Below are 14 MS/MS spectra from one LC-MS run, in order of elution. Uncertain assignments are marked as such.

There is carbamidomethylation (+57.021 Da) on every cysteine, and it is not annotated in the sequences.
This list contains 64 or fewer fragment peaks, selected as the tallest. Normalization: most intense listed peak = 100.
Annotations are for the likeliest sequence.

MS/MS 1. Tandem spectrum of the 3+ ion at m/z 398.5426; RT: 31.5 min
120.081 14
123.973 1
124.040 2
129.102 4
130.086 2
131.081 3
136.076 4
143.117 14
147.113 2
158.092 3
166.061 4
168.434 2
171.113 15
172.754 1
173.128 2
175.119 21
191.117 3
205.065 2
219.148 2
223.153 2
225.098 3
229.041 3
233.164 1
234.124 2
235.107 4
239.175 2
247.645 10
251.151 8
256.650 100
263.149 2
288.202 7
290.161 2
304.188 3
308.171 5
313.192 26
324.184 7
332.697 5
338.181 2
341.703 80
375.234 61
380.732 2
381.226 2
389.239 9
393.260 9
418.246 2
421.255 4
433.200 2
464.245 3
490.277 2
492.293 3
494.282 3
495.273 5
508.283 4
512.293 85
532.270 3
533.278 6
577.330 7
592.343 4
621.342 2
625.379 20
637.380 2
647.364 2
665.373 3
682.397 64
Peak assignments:
130.086,y1-NH3
147.113,y1
247.645,y4-H2O²⁺
256.650,y4²⁺
304.188,y5-H2O²⁺
313.192,y5²⁺
332.697,y6-H2O²⁺
341.703,y6²⁺
375.234,y3
494.282,y4-H2O
495.273,y4-NH3
512.293,y4
625.379,y5
647.364,int. PEGIHL
665.373,y6-NH3
682.397,y6
Rank 1: DGLPEGIHLDK (60%)
Measured neutral mass: 1192.606 Da

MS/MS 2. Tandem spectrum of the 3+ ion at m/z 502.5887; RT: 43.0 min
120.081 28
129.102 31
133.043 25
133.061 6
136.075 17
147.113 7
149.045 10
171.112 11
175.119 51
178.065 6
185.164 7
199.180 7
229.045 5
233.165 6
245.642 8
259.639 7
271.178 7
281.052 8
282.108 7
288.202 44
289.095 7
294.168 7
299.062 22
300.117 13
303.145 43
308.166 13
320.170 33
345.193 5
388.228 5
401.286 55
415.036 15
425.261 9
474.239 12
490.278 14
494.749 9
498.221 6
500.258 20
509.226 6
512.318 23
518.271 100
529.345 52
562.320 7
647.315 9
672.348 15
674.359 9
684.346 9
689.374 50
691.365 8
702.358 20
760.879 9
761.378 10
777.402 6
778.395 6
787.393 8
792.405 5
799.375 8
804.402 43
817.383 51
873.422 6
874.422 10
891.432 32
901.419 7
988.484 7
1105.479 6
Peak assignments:
133.043,imm(C(cam))
136.075,imm(Y)
175.119,y1
259.639,b4²⁺
271.178,y2-NH3
282.108,int. PSD-H2O
288.202,y2
289.095,int. CQ
300.117,int. PSD
303.145,b2-NH3
308.166,b5²⁺
320.170,b2
345.193,y5²⁺
401.286,y3
490.278,a4
494.749,y8²⁺
498.221,int. PTPSD
500.258,b4-H2O
512.318,y4-NH3
518.271,b4
529.345,y4
672.348,y5-NH3
674.359,a6
684.346,b6-H2O
689.374,y5
702.358,b6
799.375,b7-H2O
804.402,y6
817.383,b7
873.422,y7-H2O
891.432,y7
988.484,y8
1105.479,b9
Rank 1: YRPTPSDCQLLR (99%)
Elemental formula: C64H104N20O20S
Mass error: -0.9 ppm
Share of listed intensity explained: 73%
From protein: Arf-GAP with dual PH domain-containing protein 1 (ADAP1, O75689)
Measured neutral mass: 1504.744 Da
Stretches of unproven order: Y1-R2, P3-T4

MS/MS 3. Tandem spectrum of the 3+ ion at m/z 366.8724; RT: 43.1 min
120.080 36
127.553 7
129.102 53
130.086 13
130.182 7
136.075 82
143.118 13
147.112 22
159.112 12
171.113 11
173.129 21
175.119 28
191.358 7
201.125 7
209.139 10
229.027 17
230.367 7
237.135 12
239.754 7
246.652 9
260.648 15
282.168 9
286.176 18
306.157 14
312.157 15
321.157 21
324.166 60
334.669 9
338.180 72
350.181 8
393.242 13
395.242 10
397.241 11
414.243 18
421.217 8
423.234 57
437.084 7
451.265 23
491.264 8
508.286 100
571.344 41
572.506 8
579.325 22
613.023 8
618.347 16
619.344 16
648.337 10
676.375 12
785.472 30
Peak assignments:
136.075,imm(Y)
143.118,int. GL-CO
159.112,a2
171.113,int. GL
175.119,y1
209.139,int. VH-CO
237.135,int. VH
260.648,b5²⁺
306.157,b3-H2O
321.157,y2-NH3
324.166,b3
338.180,y2
395.242,a4
423.234,b4
451.265,y3
491.264,y4-NH3
508.286,y4
579.325,y5
648.337,b7
676.375,y6
Rank 1: SVHVPAGLYR (99%)
Elemental formula: C50H79N15O13
Mass error: -2.6 ppm
Share of listed intensity explained: 57%
From protein: ARF GTPase-activating protein GIT1 (GIT1, Q9Y2X7)
Measured neutral mass: 1097.595 Da
Stretches of unproven order: S1-H3

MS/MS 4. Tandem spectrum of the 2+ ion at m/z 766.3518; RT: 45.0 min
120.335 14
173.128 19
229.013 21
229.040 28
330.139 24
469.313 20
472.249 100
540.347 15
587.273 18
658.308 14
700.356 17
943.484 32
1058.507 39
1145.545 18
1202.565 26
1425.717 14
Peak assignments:
330.139,b5
472.249,y4
587.273,y5
700.356,y6
943.484,y9
1058.507,y10
1145.545,y11
1202.565,y12
Rank 1: SGGGAGSN[+0.9840]GSVLDPAER (90%)
Elemental formula: C60H98N20O27
Mass error: -1.3 ppm
Share of listed intensity explained: 65%
Measured neutral mass: 1530.689 Da
Stretches of unproven order: S1-A5, G9-V11, P14-R17

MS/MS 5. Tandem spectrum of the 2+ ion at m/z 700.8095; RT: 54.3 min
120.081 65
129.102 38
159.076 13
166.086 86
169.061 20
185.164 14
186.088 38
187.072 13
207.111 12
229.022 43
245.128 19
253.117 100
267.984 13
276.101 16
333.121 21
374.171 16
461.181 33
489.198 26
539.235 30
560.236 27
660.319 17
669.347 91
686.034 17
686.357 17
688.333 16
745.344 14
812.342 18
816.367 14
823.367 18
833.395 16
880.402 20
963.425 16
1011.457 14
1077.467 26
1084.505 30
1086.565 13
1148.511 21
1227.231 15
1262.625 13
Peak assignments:
120.081,imm(F)
159.076,int. AS
166.086,y1
169.061,b2-NH3
186.088,b2
187.072,int. DA
245.128,int. PF
253.117,y2
276.101,int. QM[+15.9949]
333.121,b3
374.171,int. PFE
461.181,b4
489.198,int. PFED
539.235,b9²⁺
560.236,int. PFEDA
812.342,y7
816.367,b7-NH3
833.395,b7
1077.467,b9
1084.505,b10-CH4SO
1148.511,b10
Rank 1: GQM[+15.9949]QKPFEDASF (99%)
Elemental formula: C61H89N15O21S
Mass error: -2.4 ppm
Share of listed intensity explained: 62%
From protein: Peptidyl-prolyl cis-trans isomerase NIMA-interacting 1 (PIN1, Q13526)
Measured neutral mass: 1399.604 Da
Stretches of unproven order: G1-Q2, P6-F7, E8-D9

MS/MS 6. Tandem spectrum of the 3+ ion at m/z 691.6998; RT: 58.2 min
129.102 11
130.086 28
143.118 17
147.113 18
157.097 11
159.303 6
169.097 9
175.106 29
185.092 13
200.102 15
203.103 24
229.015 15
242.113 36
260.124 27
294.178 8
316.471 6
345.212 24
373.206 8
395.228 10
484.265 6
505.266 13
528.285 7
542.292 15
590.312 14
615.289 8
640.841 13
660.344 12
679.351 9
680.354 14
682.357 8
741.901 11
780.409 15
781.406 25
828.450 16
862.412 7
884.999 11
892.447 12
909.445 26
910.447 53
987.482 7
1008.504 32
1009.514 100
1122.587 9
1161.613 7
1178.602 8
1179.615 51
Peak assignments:
129.102,y1-H2O
130.086,y1-NH3
147.113,y1
294.178,y2
505.266,b8²⁺
680.354,y6
781.406,b6
1009.514,b8
1122.587,b9
1161.613,y10-NH3
1178.602,y10
1179.615,y10 iso1
Rank 1: NFRSYLLDLRNTSTPFK selected as M+1 (60%); or NFRSYLLDLRN[+0.9840]TSTPFK (25%)
A deamidated peptide is hard to tell from a heavier isotope of the unmodified one.
From protein: Protein C1orf43 (C1orf43, Q9BWL3)
Measured neutral mass: 2072.078 Da (M+1 peak)

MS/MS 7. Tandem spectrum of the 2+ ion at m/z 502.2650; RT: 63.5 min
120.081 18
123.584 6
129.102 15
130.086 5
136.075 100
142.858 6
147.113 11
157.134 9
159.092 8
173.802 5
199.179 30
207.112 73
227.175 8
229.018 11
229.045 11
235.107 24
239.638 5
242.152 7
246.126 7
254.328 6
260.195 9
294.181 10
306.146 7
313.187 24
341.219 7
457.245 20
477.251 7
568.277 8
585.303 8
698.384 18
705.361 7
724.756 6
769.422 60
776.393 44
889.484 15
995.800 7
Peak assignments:
120.081,imm(F)
129.102,y1-H2O
130.086,y1-NH3
136.075,imm(Y)
147.113,y1
207.112,a2
235.107,b2
242.152,int. LQ
294.181,y2
306.146,b3
313.187,int. ALQ
457.245,y3
568.277,y4-NH3
585.303,y4
698.384,y5
769.422,y6
Rank 1: AYALQYFK (99%)
Elemental formula: C50H70N10O12
Mass error: -2.0 ppm
Share of listed intensity explained: 66%
From protein: Heat shock 70 kDa protein 12A (HSPA12A, O43301)
Measured neutral mass: 1002.515 Da
Stretches of unproven order: A1-Y2

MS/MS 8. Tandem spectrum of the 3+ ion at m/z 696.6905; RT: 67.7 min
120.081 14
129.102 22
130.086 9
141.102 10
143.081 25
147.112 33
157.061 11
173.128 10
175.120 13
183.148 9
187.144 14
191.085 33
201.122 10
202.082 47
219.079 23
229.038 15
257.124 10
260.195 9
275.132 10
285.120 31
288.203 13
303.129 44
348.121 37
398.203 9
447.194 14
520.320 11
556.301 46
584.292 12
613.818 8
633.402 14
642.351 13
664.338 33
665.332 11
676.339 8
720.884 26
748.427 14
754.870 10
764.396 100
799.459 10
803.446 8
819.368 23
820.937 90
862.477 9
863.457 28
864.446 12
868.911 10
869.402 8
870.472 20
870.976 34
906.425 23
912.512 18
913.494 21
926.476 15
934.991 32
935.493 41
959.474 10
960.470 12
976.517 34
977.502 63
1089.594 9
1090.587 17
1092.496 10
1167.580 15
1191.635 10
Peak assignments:
175.120,y1
191.085,a2
202.082,int. GGS
219.079,b2
348.121,b3
447.194,b4
556.301,y12²⁺
613.818,y13²⁺
664.338,y14²⁺
720.884,y15²⁺
764.396,y16²⁺
820.937,y17²⁺
870.472,y18²⁺
870.976,y18²⁺ iso1
926.476,y19-NH3²⁺
934.991,y19²⁺
935.493,y19²⁺ iso1
Rank 1: SMEVLSITDAGGGGSPVPTRR selected as M+1 (90%)
Elemental formula: C86H147N27O31S
Share of listed intensity explained: 45%
From protein: Serine/threonine-protein kinase BRSK1 (BRSK1, Q8TDC3)
Measured neutral mass: 2087.050 Da (M+1 peak)
Stretches of unproven order: S1-M2, A10-R20

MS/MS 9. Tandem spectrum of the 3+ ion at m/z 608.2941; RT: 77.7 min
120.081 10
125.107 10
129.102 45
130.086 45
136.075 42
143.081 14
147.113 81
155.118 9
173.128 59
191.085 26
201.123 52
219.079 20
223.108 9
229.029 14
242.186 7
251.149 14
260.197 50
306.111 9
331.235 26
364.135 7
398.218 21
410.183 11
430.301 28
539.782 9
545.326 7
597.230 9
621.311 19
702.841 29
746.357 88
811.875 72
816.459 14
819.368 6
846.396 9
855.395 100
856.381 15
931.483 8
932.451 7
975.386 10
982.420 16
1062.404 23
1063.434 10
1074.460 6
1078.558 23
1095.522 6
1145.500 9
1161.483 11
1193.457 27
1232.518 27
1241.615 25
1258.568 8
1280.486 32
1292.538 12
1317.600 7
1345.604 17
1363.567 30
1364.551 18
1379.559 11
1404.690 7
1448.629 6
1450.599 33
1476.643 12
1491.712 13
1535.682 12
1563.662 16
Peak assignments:
120.081,imm(F)
129.102,y1-H2O
130.086,y1-NH3
136.075,imm(Y)
147.113,y1
173.128,a2
191.085,int. SM-CO
201.123,b2
219.079,int. SM
242.186,y2-H2O
260.197,y2
306.111,int. SMS
331.235,y3
430.301,y4
539.782,y9²⁺
545.326,y5
621.311,y10²⁺
702.841,y11²⁺
746.357,y12²⁺
811.875,y13²⁺
816.459,y7
846.396,y14-H2O²⁺
855.395,y14²⁺
931.483,y8
1078.558,y9
1145.500,b9-H2O
1241.615,y10
1404.690,y11
1491.712,y12
1535.682,a13
1563.662,b13
Rank 1: LSMSYYFDRDDVALK (99%)
Elemental formula: C82H123N19O26S
Mass error: -0.1 ppm
Share of listed intensity explained: 67%
From protein: Ferritin heavy chain (FTH1, P02794)
Measured neutral mass: 1821.860 Da
Stretches of unproven order: R9-D10

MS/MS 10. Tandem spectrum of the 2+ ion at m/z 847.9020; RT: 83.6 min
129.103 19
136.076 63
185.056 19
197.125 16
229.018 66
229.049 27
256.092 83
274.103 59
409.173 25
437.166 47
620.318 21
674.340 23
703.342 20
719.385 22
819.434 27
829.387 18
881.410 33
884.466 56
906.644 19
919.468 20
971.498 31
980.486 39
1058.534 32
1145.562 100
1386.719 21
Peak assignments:
136.076,imm(Y)
185.056,b2-H2O
256.092,b3-H2O
274.103,b3
409.173,a4
437.166,b4
620.318,int. PLGSHQ
884.466,y8
971.498,y9
1058.534,y10
1145.562,y11
Rank 1: DSAYISSSPLGSHQVF (90%)
Elemental formula: C75H111N19O26
Mass error: -3.1 ppm
Share of listed intensity explained: 59%
From protein: Protein TANC2 (TANC2, Q9HCD6)
Measured neutral mass: 1693.789 Da
Stretches of unproven order: D1-A3, P9-F16

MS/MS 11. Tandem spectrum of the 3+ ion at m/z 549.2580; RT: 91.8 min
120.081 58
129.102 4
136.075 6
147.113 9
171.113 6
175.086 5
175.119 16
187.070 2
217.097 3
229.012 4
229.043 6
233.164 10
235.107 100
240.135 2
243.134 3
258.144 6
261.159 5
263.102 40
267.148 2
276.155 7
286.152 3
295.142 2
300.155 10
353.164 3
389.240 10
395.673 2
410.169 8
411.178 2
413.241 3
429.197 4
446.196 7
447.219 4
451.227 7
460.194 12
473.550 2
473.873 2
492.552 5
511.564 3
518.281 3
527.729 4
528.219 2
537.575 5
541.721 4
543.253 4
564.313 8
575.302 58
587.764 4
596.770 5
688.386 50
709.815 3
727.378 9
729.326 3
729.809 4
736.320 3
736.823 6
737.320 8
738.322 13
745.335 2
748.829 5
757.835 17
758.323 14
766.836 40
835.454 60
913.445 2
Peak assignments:
120.081,imm(F)
136.075,imm(Y)
171.113,b2
175.119,y1
286.152,y2-H2O
300.155,int. LGE
451.227,y3
473.550,y12³⁺
492.552,y13³⁺
511.564,y14³⁺
543.253,prec-H2O³⁺
564.313,y4
709.815,y12²⁺
727.378,y5
729.326,y13-H2O²⁺
729.809,y13-NH3²⁺
738.322,y13²⁺
757.835,y14-H2O²⁺
758.323,y14-NH3²⁺
766.836,y14²⁺
913.445,y7
Rank 1: LGGPEAGLGEYLFER with a potassium ion in place of a proton (+37.956 Da) (unlocalised) (90%)
From protein: Ferritin light chain (FTL, P02792)
Measured neutral mass: 1644.752 Da

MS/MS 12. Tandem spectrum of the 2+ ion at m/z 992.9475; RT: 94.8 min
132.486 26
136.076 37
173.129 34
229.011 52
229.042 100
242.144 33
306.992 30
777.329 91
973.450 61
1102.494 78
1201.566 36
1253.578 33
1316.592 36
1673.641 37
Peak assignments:
777.329,b7
973.450,b9
1102.494,b10
1201.566,b11
1316.592,b12
Rank 1: FNSSHGFPVEVDSDTSIF (90%)
Elemental formula: C89H125N21O31
Mass error: -2.3 ppm
Share of listed intensity explained: 44%
From protein: E3 ubiquitin-protein ligase parkin (PRKN, O60260)
Measured neutral mass: 1983.880 Da
Stretches of unproven order: F1-F7, P8-V9, S13-F18

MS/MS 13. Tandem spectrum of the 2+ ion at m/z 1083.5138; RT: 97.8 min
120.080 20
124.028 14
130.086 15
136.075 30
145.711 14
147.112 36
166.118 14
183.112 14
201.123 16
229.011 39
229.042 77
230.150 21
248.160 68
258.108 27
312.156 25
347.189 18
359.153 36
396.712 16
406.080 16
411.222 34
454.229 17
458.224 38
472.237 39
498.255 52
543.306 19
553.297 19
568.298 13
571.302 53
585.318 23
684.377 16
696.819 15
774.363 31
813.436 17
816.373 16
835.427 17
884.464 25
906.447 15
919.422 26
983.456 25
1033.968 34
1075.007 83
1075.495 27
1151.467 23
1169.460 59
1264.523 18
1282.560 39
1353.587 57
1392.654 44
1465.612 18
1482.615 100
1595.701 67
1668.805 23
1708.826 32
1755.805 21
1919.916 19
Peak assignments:
120.080,imm(F)
130.086,y1-NH3
136.075,imm(Y)
147.112,y1
183.112,b2-H2O
201.123,b2
230.150,y2-H2O
248.160,y2
258.108,int. EQ
312.156,b3-H2O
359.153,int. TEQ
411.222,y3
458.224,b4
472.237,int. TEQL
498.255,y4
553.297,b5-H2O
571.302,b5
774.363,y6
813.436,b7
884.464,b8
983.456,y17²⁺
1033.968,y18²⁺
1075.007,prec-NH3²⁺
1151.467,y10-H2O
1169.460,y10
1264.523,y11-H2O
1282.560,y11
1353.587,y12
1392.654,b13
1465.612,y13-NH3
1482.615,y13
1595.701,y14
1668.805,b15
1708.826,y15
1755.805,b16
Rank 1: VTEQLIEAISNGDFESYTK with a sodium ion in place of a proton (+21.982 Da) (unlocalised) (90%)
From protein: Calcium/calmodulin-dependent protein kinase type II subunit alpha (CAMK2A, Q9UQM7)
Measured neutral mass: 2165.013 Da

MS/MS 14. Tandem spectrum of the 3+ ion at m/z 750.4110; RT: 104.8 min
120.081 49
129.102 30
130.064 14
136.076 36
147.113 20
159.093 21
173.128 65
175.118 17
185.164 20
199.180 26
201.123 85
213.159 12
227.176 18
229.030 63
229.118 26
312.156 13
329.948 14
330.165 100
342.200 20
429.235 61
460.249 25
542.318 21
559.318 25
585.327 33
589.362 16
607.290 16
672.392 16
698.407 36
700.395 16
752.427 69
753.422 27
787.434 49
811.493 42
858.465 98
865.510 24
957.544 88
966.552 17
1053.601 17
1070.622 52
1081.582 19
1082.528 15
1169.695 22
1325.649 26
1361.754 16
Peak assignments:
129.102,y1-H2O
136.076,imm(Y)
147.113,y1
199.180,a2
227.176,b2
312.156,int. DTL-H2O
330.165,int. DTL
342.200,b3
585.327,b5
589.362,y5
698.407,b6
752.427,y6
811.493,b7
865.510,y7
966.552,y8
1081.582,y9
1325.649,y11
Rank 1: LLDKDLIIDEDTLYELSLK (99%)
Elemental formula: C102H169N21O35
Mass error: +1.0 ppm
Share of listed intensity explained: 37%
From protein: Ras-specific guanine nucleotide-releasing factor 2 (RASGRF2, O14827)
Measured neutral mass: 2248.211 Da
Stretches of unproven order: K4-D5, D9-E10, E15-L18

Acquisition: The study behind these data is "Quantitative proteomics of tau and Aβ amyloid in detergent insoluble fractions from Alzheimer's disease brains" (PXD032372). Sample source (organism): Homo sapiens. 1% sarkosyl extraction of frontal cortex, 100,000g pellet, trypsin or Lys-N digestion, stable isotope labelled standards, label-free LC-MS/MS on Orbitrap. Enzyme: trypsin. MS/MS on Orbitrap Eclipse, fragmentation by HCD.